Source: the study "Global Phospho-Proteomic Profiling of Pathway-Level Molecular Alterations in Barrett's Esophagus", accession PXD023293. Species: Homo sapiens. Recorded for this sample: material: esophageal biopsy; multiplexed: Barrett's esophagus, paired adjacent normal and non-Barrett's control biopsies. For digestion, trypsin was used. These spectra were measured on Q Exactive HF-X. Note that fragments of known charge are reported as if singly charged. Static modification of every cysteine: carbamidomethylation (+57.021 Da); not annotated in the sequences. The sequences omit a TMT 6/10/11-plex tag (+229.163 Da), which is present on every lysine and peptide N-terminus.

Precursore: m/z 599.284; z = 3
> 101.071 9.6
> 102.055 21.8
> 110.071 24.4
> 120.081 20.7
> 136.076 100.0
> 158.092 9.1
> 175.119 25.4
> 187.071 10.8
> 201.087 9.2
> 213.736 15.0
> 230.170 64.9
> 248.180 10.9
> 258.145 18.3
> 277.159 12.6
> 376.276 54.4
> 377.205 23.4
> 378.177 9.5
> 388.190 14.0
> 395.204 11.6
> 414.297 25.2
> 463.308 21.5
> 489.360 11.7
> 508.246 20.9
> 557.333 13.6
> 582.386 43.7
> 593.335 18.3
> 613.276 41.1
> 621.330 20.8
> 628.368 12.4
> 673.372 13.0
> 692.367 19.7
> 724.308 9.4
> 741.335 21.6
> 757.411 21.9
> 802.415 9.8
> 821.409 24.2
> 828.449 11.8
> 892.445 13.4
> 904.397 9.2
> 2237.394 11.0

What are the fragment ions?
y(1)+: 175.119
y(3)+: 395.204
y(5)+: 613.276
y(6)+: 741.335
y(7)+: 904.397
b(1)+: 377.205
b(2)+: 508.246
b(3)+: 621.330
b(4)+: 692.367
b(5)+: 821.409
b(6)+: 892.445
y(1)-NH3+: 158.092
y(3)-NH3+: 378.177
y(6)-NH3+: 724.308
b(3)-CH4SO+: 557.333
b(4)-CH4SO+: 628.368
b(5)-CH4SO+: 757.411
b(6)-CH4SO+: 828.449
a(3)+: 593.335
internal AE: 201.087
imm(Q): 101.071
imm(E): 102.055
imm(Y): 136.076
tag ion: 230.170

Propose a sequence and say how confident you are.
M[Oxidation]MIAEAYQSMYGR
ID confidence: high

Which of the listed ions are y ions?
y1, y3, y5, y6 and y7.

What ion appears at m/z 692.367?
That's b(4)+ at m/z 692.367, in other words the first 4 residues (MMIA), charge 1+.

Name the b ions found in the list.
b1, b2, b3, b4, b5 and b6.